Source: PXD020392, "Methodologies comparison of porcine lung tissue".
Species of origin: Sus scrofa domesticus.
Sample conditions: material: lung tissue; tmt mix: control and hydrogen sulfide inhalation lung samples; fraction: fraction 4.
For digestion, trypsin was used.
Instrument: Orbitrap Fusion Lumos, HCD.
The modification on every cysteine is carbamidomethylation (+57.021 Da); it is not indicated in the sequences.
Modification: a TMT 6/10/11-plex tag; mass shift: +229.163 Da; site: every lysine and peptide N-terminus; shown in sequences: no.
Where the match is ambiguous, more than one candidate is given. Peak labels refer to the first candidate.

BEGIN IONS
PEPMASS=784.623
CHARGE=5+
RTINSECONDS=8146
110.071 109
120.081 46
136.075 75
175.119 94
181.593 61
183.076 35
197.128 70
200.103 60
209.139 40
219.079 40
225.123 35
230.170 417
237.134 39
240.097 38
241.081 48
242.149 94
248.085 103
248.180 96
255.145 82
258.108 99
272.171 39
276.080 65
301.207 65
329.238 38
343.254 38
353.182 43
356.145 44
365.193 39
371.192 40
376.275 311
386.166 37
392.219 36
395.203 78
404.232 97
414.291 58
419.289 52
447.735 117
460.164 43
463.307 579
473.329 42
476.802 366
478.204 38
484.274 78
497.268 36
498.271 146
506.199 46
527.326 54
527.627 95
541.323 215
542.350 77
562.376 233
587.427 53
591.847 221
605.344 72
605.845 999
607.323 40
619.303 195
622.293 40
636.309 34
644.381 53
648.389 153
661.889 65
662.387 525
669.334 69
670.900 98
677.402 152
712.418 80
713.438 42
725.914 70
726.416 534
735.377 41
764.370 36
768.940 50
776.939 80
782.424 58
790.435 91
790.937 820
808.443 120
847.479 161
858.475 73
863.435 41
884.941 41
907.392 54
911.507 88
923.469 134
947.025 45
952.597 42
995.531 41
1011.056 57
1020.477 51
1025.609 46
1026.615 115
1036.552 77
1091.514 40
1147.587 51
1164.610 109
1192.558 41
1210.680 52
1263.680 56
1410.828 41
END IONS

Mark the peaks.
376.275 -> y1 +K | 463.307 -> y2 +S | 562.376 -> y3 +V | 677.402 -> y4 +D | 808.443 -> y5 +M | 923.469 -> y6 +D | 1036.552 -> y7 +I | 1164.610 -> y8 +Q | 1263.680 -> y9 +V | 587.427 -> b1 +K | 419.289 -> b3²⁺ +LH | 952.597 -> b4 +D | 476.802 -> b4²⁺ | 541.323 -> b5²⁺ +E | 1210.680 -> b6 +E | 605.845 -> b6²⁺ | 404.232 -> b6³⁺ | 662.387 -> b7²⁺ +I | 726.416 -> b8²⁺ +Q | 790.937 -> b9²⁺ +E | 527.627 -> b9³⁺ | 847.479 -> b10²⁺ +L | 911.507 -> b11²⁺ +Q | 947.025 -> b12²⁺ +A | 1011.056 -> b13²⁺ +Q | 790.435 -> y5-H2O | 1147.587 -> y8-NH3 | 884.941 -> y13-NH3²⁺ | 782.424 -> b9-NH3²⁺ | 200.103 -> int QA | 209.139 -> int HV-CO | 237.134 -> int HV | 240.097 -> int QE-H2O | 242.149 -> int IQ | 258.108 -> int QE | 353.182 -> int EIQ-H2O | 365.193 -> int QHV | 371.192 -> int EIQ | 386.166 -> int QEQ | 484.274 -> int IQEL | 110.071 -> imm. H | 230.170 -> cleaved tag

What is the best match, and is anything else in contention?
{"KLHDEEIQELQAQIQEQHVQIDMDVSK": 0.99}

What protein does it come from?
Vimentin (VIM, P02543), residues 236 to 262 (not unique: other genes encoding it, 7).

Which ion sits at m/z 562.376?
m/z 562.376: y3, the last 3 residues (VSK), charge 1+.

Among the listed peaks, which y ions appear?
y1, y2, y3, y4, y5, y6, y7, y8 and y9.